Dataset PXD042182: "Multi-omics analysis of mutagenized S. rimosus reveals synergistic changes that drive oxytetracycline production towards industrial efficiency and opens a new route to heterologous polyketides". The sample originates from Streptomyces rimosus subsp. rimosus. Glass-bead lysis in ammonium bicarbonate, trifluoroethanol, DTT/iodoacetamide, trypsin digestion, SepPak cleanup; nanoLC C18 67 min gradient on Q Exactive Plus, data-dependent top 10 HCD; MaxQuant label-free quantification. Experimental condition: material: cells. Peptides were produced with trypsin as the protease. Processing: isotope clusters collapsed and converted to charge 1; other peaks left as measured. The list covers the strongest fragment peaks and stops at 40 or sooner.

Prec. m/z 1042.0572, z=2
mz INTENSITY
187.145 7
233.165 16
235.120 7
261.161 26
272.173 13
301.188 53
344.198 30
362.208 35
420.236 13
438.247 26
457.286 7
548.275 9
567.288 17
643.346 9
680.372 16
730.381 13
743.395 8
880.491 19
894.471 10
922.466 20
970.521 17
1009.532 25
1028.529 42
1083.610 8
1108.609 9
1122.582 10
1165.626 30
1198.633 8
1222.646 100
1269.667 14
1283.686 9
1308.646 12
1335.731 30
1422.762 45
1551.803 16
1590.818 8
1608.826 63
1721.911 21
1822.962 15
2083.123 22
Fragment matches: 301.188 (y(3)) | 438.247 (y(4)) | 567.288 (y(5)) | 680.372 (y(6)) | 880.491 (y(8)) | 1009.532 (y(9)) | 1108.609 (y(10)) | 1165.626 (y(11)) | 1222.646 (y(12)) | 1335.731 (y(13)) | 1422.762 (y(14)) | 1551.803 (y(15)) | 1608.826 (y(16)) | 1721.911 (y(17)) | 1822.962 (y(18)) | 261.161 (b(2)) | 362.208 (b(3)) | 420.236 (y(4)-H2O) | 1590.818 (y(16)-H2O) | 344.198 (b(3)-H2O) | 457.286 (b(4)-H2O) | 643.346 (b(6)-H2O) | 730.381 (b(7)-H2O) | 233.165 (a(2)) | 2083.123 (precursor) | 235.120 (internal HP)
Best hit: LFTLGESLGGVESLIEHPGK
P(correct): 99%
Modifications: none
Chemical formula: C94H151N23O30
Calculated monoisotopic mass: 2082.0997 Da
Error: +0.1 ppm
Intensity explained: 78%
Organism: Streptomyces rimosus
Residues whose order the peaks leave open: L1-F2, S13-L14, P18-K20